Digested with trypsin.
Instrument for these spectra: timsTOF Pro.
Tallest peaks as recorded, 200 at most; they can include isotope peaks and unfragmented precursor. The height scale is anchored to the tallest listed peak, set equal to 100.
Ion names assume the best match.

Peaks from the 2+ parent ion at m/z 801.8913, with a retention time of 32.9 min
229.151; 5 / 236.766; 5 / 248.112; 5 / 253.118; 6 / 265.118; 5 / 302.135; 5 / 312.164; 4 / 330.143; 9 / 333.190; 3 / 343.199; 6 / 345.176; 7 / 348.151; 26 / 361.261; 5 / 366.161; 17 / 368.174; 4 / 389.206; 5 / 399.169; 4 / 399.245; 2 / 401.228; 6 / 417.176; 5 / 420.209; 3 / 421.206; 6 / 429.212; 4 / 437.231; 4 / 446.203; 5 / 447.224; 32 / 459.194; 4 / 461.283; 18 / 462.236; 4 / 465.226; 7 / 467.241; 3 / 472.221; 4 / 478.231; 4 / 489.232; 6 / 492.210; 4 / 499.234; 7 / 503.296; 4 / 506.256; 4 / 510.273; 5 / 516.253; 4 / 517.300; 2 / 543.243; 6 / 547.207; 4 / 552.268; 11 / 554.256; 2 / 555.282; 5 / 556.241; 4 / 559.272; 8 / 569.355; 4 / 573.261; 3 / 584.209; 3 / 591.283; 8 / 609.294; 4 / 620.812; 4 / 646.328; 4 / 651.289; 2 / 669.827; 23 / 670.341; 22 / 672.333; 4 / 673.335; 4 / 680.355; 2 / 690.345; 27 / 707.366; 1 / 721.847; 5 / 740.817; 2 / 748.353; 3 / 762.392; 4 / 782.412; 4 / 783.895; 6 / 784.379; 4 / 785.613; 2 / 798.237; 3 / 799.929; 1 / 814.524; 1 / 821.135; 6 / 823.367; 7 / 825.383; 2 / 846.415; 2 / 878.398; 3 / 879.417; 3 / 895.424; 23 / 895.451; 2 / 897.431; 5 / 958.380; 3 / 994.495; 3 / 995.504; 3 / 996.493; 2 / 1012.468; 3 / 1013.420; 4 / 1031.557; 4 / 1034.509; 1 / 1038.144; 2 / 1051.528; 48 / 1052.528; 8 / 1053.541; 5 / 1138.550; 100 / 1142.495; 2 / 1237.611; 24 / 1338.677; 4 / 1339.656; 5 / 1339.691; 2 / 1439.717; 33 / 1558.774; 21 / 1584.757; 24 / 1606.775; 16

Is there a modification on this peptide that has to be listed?
Negative.

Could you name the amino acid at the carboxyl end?
Lysine (K)

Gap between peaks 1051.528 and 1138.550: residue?
Gap 87.022: serine (S), residue mass 87.032.

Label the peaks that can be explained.
y4+ at 461.283, y8+ at 895.424, y9+ at 994.495, y10+ at 1051.528, y11+ at 1138.550, y12+ at 1237.611, y13+ at 1338.677, y13++ at 669.827, y14+ at 1439.717, b2+ at 265.118, b3+ at 366.161, b4+ at 465.226, b5+ at 552.268, b6+ at 609.294, b8+ at 823.367, b11+ at 1142.495, y5-NH3+ at 559.272, y7-H2O+ at 762.392, y8-NH3+ at 878.398, y9-NH3++ at 489.232, y10-NH3+ at 1034.509, b3-H2O+ at 348.151, b4-H2O+ at 447.224, b6-H2O+ at 591.283, b7-H2O+ at 690.345, internal-VSGV at 343.199, internal-TVSG at 345.176, internal-TTVS at 389.206, y9+ 13C at 995.504, y10+ 13C at 1052.528, y13+ 13C at 1339.691

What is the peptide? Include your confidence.
YTTVSGVDGFDGTRK - confident

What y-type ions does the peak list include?
y4, y8, y9, y10, y11, y12, y13 and y14.

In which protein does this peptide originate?
Ferredoxin--NADP reductase (Fjoh_1507, A5FJT9), residues 325 to 339.